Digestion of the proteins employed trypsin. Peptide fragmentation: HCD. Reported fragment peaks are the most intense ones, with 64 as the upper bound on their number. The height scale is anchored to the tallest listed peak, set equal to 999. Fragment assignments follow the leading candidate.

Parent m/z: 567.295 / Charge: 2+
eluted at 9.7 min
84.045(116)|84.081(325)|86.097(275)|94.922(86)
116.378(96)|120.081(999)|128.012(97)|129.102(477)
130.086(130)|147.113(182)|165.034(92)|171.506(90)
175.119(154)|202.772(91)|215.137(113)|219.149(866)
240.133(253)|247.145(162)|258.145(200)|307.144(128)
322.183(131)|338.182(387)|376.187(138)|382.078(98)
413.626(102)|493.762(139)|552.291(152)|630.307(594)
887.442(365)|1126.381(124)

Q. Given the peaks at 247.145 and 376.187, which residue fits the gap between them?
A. Taking the difference yields 129.042, in agreement with glutamate (E), residue mass 129.043.

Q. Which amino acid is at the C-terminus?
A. Residue: lysine (K).

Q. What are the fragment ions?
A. 147.113 -> y1 +K, 630.307 -> y5, 887.442 -> y7 +EK, 493.762 -> y8++ +V, 247.145 -> b2 +FV, 376.187 -> b3 +E, 129.102 -> y1-H2O, 130.086 -> y1-NH3, 258.145 -> y2-NH3, 307.144 -> y5-NH3++, 219.149 -> a2, 84.045 -> immonium E-H2O, 84.081 -> immonium K-NH3, 120.081 -> immonium F

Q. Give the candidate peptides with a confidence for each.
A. {"FVEKPEEQK": "99%"}